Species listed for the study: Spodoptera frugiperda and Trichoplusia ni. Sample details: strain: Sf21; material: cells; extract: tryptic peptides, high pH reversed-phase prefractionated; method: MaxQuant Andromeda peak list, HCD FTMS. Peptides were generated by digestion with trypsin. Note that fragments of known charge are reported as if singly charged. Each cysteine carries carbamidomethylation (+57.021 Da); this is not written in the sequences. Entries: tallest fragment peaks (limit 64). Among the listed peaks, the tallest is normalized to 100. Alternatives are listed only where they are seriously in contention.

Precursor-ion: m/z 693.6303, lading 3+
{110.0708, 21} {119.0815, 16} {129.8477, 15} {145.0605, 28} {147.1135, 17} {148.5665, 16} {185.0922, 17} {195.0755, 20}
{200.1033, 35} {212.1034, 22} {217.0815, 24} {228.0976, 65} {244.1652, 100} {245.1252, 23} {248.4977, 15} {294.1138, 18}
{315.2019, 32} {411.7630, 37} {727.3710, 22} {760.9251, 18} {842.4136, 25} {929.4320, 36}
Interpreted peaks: y1+ (147.1135), y2+ (244.1652), y3+ (315.2019), y7+ (727.3710), y9+ (929.4320), b2+ (145.0605), b3-H2O+ (228.0976), int SE (217.0815), Imm-H (110.0708)
Proposed sequence: SGTQTTSENDESDSSHTAPK (probable, 90%)
PTMs: none; Monoisotopic mass: 2077.8672 Da; Backbone bonds with an ion: 6 of 19; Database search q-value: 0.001; Neutral mass: 2077.869 Da